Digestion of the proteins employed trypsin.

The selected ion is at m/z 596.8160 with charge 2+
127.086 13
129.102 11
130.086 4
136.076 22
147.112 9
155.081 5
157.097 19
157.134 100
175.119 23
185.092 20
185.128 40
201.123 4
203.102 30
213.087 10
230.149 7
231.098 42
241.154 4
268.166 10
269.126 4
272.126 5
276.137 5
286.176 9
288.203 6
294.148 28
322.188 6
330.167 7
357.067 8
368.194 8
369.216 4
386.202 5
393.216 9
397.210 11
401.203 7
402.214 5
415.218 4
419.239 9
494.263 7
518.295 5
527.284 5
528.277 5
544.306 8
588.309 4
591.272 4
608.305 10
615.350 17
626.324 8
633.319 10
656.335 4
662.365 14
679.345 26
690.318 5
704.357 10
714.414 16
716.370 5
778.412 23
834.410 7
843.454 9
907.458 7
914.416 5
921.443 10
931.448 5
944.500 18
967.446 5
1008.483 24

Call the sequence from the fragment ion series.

The precursor m/z of 596.8160 at charge 2+ translates to a neutral mass of 1191.617 Da.

Start at 19.018 (water plus a proton) and follow the y series from the C-terminus:
y1 147.112: +128.094 = K
y2 294.148: +147.036 = M(+15.99)
y3 393.216: +99.068 = V
y4 494.263: +101.047 = T
y5 608.305: +114.042 = N
y6 679.345: +71.040 = A
y7 778.412: +99.067 = V
y8 907.458: +129.046 = E
Last y ion to MH+: 285.17 = a gap consistent with V + W

Start at 1.007 (a proton) and follow the b series from the N-terminus:
b2 185.128: +184.121 = a gap consistent with A + L/I
b3 286.176: +101.048 = T
b4 415.218: +129.042 = E

Reading, N- to C-terminus: [184.121 Da]TEVANTVM[Oxidation]K (unresolved stretches are given as masses).

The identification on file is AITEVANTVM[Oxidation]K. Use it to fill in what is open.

184.121 Da is AI, whose residues add up to 184.121.
Its calculated mass is 1191.617 Da, and the precursor gives 1191.617.

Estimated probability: 99%
Fragment ions:
y1-H2O+ 129.10
y1-NH3+ 130.09
y1+ 147.11
a2+ 157.13
b2+ 185.13
y2-CH4SO+ 230.15
b3-H2O+ 268.17
y2-H2O+ 276.14
b3+ 286.18
y2+ 294.15
int(TEV) 330.17
int(VANT) 386.20
y3+ 393.22
b4-H2O+ 397.21
int(TEVA) 401.20
b4+ 415.22
y4+ 494.26
y5-CH4SO+ 544.31
precursor-NH3++ 588.31
y5+ 608.31
y6+ 679.35
y7-CH4SO+ 714.41
y7+ 778.41
y8-CH4SO+ 843.45
y8+ 907.46
y9-CH4SO+ 944.50